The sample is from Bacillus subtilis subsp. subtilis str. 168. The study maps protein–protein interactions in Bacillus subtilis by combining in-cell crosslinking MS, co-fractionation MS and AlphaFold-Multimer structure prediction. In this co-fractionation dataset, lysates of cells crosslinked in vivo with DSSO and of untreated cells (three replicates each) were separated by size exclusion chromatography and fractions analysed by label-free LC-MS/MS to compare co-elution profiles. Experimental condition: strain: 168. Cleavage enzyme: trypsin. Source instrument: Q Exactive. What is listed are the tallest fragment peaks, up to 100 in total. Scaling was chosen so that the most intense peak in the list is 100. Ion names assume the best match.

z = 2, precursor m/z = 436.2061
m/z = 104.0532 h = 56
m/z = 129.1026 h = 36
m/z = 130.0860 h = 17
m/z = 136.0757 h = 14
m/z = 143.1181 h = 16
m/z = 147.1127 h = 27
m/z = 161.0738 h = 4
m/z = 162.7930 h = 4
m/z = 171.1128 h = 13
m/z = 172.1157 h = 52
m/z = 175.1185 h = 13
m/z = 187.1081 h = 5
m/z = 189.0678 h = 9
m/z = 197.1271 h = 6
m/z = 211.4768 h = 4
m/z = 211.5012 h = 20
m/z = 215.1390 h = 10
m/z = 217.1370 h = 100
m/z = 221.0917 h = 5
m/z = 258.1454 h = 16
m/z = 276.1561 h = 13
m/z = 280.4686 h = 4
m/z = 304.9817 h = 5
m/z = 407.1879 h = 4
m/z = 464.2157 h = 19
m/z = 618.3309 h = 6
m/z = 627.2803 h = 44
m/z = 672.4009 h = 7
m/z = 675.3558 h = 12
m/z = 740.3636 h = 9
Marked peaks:
| m/z | ion |
|---|---|
| 217.1370 | a2 |
| 104.0532 | imm(M) |
| 627.2803 | y5 |
| 129.1026 | y1-H2O |
| 147.1127 | y1 |
| 464.2157 | y4 |
| 130.0860 | y1-NH3 |
| 258.1454 | y2-H2O |
| 136.0757 | imm(Y) |
| 276.1561 | y2 |
| 740.3636 | y6 |
| 189.0678 | int(GM) |
| 221.0917 | int(YG) |
| 161.0738 | int(GM-CO) |
Top candidate: MIYGMEK
Probability: 99%
Calculated monoisotopic mass: 870.3979 Da
Mass error: -0.3 ppm
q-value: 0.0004
Neutral mass: 870.398 Da